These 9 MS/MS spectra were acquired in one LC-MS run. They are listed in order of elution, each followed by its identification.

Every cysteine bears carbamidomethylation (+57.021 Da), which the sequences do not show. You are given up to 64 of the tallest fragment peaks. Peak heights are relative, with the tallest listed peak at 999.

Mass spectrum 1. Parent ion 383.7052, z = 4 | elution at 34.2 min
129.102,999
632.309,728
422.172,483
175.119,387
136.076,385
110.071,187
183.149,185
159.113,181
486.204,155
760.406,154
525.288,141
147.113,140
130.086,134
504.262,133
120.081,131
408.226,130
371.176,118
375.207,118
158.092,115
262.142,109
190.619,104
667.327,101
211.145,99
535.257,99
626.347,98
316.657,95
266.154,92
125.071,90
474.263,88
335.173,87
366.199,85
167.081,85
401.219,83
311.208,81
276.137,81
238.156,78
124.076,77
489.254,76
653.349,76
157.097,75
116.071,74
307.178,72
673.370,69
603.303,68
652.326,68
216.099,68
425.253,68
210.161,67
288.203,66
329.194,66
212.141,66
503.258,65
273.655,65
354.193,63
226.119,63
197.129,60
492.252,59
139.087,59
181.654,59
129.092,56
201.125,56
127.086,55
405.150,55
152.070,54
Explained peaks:
147.113: y1 +K
262.142: y2 +D
422.172: y3 +C
535.257: y4 +I
632.309: y5 +P
316.657: y5++
760.406: y6 +K
276.137: b2 +M[Oxidation]K
375.207: b3 +V
489.254: b4 +N
129.102: y1-H2O
130.086: y1-NH3
405.150: y3-NH3
212.141: b2-CH4SO
311.208: b3-CH4SO
425.253: b4-CH4SO
371.176: PIC internal
486.204: PICD internal
Rank 1: M[Oxidation]KVNPSVKPICDK [near certain, 99%]
Monoisotopic mass: 1530.7898 Da
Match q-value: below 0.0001
Measured neutral mass: 1530.792 Da
Residues whose order the peaks leave open: M1-K2, P5-V7

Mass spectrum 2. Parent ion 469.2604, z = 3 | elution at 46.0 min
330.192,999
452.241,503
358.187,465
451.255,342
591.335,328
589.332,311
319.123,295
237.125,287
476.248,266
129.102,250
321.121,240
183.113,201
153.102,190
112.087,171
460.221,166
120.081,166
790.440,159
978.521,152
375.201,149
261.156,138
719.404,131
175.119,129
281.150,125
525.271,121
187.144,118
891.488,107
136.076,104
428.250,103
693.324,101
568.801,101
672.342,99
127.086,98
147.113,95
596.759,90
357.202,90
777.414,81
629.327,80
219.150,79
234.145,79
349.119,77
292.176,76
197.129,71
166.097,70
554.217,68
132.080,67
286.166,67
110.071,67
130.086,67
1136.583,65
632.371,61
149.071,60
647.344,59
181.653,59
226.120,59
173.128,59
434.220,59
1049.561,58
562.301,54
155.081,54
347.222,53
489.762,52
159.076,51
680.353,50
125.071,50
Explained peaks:
147.113: y1 +K
632.371: y5
719.404: y6 +S
790.440: y7 +A
891.488: y8 +T
978.521: y9 +S
489.762: y9++
1049.561: y10 +A
1136.583: y11 +S
568.801: y11++
428.250: b5
129.102: y1-H2O
130.086: y1-NH3
153.102: b2-H2O
112.087: imm. R-NH3
Rank 1: IGVSASTASESIRK [very likely, 90%]
Monoisotopic mass: 1404.7573 Da
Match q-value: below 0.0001
Measured neutral mass: 1404.759 Da
Residues whose order the peaks leave open: I1-V3, E10-R13
Likely interfering peptide: CWITNGGK, charge 2, m/z 468.22; its peaks: y3 261.156, y4 375.201, y5 476.248, y6 589.332

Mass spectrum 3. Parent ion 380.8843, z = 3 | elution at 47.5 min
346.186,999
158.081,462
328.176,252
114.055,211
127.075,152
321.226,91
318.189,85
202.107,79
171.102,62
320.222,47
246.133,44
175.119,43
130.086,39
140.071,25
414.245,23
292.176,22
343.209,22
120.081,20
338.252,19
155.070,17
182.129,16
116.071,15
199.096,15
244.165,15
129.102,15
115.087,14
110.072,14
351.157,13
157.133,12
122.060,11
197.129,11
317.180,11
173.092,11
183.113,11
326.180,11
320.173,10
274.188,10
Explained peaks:
175.119: y1 +R
343.209: y3 +PA
414.245: y4 +A
326.180: y3-NH3
197.129: b2-H2O
Rank 1: LTEALAQAPAR [very likely, 90%]
Monoisotopic mass: 1139.6299 Da
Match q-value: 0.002
Measured neutral mass: 1139.631 Da
Residues whose order the peaks leave open: L1-Q7, P9-A10

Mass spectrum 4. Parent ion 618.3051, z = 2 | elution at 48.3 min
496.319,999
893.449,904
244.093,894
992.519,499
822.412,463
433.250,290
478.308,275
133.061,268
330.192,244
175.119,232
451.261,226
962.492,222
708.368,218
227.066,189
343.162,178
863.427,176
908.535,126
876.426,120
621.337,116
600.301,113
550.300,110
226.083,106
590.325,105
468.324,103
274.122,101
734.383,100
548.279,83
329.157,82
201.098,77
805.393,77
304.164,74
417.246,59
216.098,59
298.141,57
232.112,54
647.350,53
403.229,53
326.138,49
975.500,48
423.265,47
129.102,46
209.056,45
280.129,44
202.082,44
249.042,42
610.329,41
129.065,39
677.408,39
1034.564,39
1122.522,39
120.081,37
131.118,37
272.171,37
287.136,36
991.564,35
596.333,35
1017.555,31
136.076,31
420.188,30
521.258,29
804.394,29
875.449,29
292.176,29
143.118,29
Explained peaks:
175.119: y1 +R
548.279: y5
647.350: y6 +V
734.383: y7 +S
863.427: y8 +E
962.492: y9 +V
1122.522: y10 +C
274.122: b2 +IC
876.426: b8
Rank 1: ICVESVTSGQR [very likely, 90%]
Monoisotopic mass: 1234.5976 Da
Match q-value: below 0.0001
Measured neutral mass: 1234.596 Da
Residues whose order the peaks leave open: T7-S8, G9-Q10

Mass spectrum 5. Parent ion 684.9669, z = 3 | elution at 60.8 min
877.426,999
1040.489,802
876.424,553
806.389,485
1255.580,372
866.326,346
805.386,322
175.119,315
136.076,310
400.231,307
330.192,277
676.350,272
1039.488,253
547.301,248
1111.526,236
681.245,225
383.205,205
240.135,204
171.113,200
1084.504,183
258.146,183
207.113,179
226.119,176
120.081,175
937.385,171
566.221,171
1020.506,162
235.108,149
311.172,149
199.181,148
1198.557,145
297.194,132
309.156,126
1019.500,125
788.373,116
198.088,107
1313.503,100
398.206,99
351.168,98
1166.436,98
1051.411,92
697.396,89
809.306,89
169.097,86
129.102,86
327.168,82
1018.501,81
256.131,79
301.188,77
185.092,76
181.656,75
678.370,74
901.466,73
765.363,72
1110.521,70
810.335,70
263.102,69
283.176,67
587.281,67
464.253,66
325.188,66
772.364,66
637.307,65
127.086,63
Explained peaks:
175.119: y1 +R
566.221: y4 +CCA
681.245: y5 +D
809.306: y6 +Q
866.326: y7 +G
1051.411: y9 +NA
1166.436: y10 +D
1313.503: y11 +F
810.335: y15-H2O++
226.119: b3-H2O
327.168: b4-H2O
398.206: b5-H2O
120.081: imm. F
Rank 1: AATTAPAGVFDNAGQDCCAR [very likely, 90%]
Monoisotopic mass: 2051.8789 Da
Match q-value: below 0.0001
Measured neutral mass: 2051.879 Da
Residues whose order the peaks leave open: A1-V9, N12-A13, C17-A19
Likely interfering peptide: IGSAYAEEFPQR, charge 2, m/z 684.33; its peaks: b2 171.113, b3 258.146, y3 400.231, y4 547.301, y6 805.386, y7 876.424, y8 1039.488, y9 1110.521

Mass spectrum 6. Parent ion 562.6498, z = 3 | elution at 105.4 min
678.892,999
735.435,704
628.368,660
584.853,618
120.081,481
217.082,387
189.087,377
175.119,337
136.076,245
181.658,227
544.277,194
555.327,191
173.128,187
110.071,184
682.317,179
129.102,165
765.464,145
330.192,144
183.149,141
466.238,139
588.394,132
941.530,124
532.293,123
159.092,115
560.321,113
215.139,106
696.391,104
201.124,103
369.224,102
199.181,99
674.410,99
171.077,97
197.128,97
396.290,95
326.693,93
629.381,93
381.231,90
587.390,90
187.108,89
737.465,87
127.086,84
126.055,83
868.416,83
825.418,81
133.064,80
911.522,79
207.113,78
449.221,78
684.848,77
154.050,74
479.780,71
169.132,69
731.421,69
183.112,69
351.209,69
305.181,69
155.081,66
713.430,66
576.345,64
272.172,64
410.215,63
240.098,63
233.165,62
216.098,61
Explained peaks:
175.119: y1 +R
479.780: y8++
584.853: y10++ +PL
628.368: y11++ +S
678.892: y12++ +T
735.435: y13++ +L
217.082: b2 +SE
941.530: y8-NH3
189.087: a2
197.128: LT-H2O internal
215.139: LT internal
120.081: imm. F
Rank 1: SELTSPLAFLQRPAR [very likely, 90%]
Monoisotopic mass: 1684.9261 Da
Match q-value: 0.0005
Measured neutral mass: 1684.928 Da
Residues whose order the peaks leave open: S1-E2, P6-L7, A8-A14

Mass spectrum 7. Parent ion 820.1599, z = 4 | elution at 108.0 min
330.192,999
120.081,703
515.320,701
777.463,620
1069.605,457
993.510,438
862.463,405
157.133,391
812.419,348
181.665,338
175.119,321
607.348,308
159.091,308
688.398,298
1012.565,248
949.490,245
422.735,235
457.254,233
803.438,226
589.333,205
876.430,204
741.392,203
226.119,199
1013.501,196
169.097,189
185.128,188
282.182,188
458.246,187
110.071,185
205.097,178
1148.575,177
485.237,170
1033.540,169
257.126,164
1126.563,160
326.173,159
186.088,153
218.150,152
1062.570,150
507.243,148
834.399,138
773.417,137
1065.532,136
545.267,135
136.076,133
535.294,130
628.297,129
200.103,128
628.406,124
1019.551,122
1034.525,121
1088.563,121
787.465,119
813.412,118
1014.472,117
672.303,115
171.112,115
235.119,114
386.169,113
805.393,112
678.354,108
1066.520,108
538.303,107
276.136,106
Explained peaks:
175.119: y1 +R
545.267: y5
805.393: y7 +LM[Oxidation]
876.430: y8 +A
1013.501: y9 +H
507.243: y9++
1126.563: y10 +L
741.392: y14++
1065.532: y21++
185.128: b2 +AL
1148.575: b11
949.490: y9-CH4SO
1062.570: y10-CH4SO
157.133: a2
257.126: GAQ internal
276.136: FGA internal
110.071: imm. H
120.081: imm. F
Rank 1: ALFGAEFANVQPHSGAQANAAVLHALM[Oxidation]SPGER [very likely, 90%]
Monoisotopic mass: 3276.6098 Da
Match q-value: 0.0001
Measured neutral mass: 3276.610 Da
Residues whose order the peaks leave open: A1-L2, F3-Q11, P12-A18, N19-V22, L26-M27, S28-E31

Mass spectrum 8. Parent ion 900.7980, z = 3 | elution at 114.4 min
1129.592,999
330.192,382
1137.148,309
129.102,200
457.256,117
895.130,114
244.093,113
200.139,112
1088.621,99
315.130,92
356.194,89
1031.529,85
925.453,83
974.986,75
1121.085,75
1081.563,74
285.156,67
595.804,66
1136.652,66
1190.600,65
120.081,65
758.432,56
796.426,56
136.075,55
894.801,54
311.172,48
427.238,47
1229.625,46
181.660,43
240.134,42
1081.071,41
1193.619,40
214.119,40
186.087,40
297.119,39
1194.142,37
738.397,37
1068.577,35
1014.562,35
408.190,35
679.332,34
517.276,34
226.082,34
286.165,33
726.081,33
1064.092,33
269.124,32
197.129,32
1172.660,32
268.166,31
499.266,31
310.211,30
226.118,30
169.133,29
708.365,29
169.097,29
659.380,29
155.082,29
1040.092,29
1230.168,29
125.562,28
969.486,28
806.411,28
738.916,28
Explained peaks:
1190.600: y10
595.804: y10++
925.453: y16++
974.986: y17++ +V
1031.529: y18++ +I
1081.071: y19++ +V
1129.592: y20++ +P
244.093: b2 +EN
315.130: b3 +A
356.194: y3-NH3
1121.085: y20-NH3++
226.082: b2-H2O
297.119: b3-H2O
311.172: b6-H2O++
894.801: parent-H2O+++
895.130: parent-NH3+++
169.133: PV-CO internal
186.087: NA internal
197.129: PV internal
200.139: AK internal
310.211: PVI internal
Rank 1: ENAKPVIVATQMLDSMIENSRPTR [very likely, 90%]
Monoisotopic mass: 2699.3735 Da
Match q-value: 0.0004
Measured neutral mass: 2699.372 Da
Residues whose order the peaks leave open: E1-N2, A9-D14, S15-R24

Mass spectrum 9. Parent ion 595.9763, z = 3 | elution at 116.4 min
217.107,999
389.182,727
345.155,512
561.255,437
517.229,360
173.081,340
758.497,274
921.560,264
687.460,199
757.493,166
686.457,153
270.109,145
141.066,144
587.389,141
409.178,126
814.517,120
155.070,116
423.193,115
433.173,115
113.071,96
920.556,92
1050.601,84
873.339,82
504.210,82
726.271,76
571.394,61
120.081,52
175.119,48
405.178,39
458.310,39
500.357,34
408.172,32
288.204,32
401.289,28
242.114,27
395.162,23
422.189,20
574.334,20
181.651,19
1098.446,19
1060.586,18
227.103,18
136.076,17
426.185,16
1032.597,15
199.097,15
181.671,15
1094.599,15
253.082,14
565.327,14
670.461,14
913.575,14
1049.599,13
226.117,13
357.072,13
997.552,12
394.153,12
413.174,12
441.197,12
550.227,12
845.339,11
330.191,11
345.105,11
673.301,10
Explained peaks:
175.119: y1 +R
288.204: y2 +L
458.310: y4 +AV
571.394: y5 +L
670.461: y6 +V
757.493: y7 +S
814.517: y8 +G
726.271: b7
873.339: b8 +F
1098.446: b11-H2O
845.339: a8
120.081: imm. F
Rank 1: HGETADDFVGSVLAVLR [very likely, 90%]
Monoisotopic mass: 1784.9057 Da
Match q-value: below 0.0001
Measured neutral mass: 1784.907 Da
Residues whose order the peaks leave open: H1-D7, A14-V15

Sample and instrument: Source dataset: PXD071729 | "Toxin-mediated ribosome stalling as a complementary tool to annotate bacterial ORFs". Organism(s): Mycobacterium tuberculosis H37Rv. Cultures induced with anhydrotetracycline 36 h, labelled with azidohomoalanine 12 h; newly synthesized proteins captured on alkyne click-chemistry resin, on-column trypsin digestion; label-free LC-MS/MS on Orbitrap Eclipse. Digest: trypsin. Mass spectrometer: Orbitrap Eclipse.